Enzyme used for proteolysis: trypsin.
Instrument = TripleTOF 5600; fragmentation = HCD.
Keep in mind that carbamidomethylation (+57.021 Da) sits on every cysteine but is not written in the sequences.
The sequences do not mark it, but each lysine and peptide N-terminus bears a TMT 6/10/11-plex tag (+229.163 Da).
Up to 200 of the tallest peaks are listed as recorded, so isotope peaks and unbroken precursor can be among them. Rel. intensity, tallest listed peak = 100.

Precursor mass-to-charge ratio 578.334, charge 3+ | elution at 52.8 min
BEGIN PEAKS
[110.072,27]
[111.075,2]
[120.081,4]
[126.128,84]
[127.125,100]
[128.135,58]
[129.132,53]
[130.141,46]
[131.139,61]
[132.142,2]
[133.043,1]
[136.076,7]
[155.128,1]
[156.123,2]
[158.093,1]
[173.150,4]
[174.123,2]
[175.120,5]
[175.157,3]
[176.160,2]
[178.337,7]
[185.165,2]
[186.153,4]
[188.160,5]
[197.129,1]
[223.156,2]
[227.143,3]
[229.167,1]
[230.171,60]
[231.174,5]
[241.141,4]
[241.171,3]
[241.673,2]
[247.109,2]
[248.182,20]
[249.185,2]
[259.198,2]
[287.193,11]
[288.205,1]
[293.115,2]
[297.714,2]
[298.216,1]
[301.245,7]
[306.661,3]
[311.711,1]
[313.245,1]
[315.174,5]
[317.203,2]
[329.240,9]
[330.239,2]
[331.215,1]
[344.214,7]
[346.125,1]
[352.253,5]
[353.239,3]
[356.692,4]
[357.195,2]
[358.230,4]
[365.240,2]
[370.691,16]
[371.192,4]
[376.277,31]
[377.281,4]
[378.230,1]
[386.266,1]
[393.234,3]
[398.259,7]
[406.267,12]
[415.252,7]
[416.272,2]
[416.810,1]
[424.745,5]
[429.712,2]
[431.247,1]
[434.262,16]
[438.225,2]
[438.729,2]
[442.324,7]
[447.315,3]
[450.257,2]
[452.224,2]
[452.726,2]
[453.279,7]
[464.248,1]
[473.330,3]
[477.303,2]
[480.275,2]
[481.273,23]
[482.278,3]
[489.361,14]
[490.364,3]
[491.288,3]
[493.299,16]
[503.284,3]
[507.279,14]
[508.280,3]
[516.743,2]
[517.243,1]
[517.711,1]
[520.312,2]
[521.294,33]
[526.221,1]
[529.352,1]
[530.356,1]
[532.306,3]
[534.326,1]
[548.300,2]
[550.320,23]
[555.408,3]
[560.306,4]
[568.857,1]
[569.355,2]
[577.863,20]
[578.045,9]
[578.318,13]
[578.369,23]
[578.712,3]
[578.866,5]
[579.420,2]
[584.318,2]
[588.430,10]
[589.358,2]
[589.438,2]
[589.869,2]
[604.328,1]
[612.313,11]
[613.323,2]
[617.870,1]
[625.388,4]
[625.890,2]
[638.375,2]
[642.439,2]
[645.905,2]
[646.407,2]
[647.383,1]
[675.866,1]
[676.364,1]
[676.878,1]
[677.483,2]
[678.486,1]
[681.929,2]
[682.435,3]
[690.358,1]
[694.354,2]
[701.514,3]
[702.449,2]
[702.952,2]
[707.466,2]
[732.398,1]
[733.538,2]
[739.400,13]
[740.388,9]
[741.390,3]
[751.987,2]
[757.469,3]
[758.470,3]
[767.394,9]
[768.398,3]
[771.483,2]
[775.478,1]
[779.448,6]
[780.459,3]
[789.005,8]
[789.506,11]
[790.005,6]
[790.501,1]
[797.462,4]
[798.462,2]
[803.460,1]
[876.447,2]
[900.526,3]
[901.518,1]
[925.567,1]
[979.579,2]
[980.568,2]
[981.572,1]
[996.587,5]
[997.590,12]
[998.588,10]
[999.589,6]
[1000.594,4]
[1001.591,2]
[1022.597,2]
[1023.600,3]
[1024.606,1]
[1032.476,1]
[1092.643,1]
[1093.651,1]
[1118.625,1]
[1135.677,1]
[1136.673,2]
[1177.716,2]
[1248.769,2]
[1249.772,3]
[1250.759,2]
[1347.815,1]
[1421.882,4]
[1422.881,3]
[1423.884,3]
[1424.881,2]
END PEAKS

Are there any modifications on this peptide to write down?
No, none.

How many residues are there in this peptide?
10 residues long.

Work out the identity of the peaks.
  376.277 y1 +K
  489.361 y2 +I
  588.430 y3 +V
  701.514 y4 +I
  344.214 b1 +N
  481.273 b2 +H
  241.141 b2^2+
  612.313 b3 +M
  306.661 b3^2+
  370.691 b4^2+ +Q
  452.224 b5^2+ +Y
  1032.476 b6 +E
  516.743 b6^2+
  464.248 b2-NH3
  453.279 a2
  584.318 a3
  110.072 imm H
  136.076 imm Y
  230.171 whole tag
  126.128 reporter
  127.125 reporter
  128.135 reporter
  129.132 reporter
  130.141 reporter
  131.139 reporter
  111.075 imm H isotope
  132.142 reporter isotope
  231.174 whole tag isotope
  371.192 b4^2+ isotope
  377.281 y1 isotope
  452.726 b5^2+ isotope
  482.278 b2 isotope
  490.364 y2 isotope
  517.243 b6^2+ isotope
  589.438 y3 isotope

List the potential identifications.
NHMQYEIVIK
Confidence in the match: very high, 99%
Probable second peptide in the scan: VLISEEVKK (3+), giving b2 442.324, b3 555.408, b4 642.439, y2 733.538, b5 771.483, b6 900.526, y6 1177.716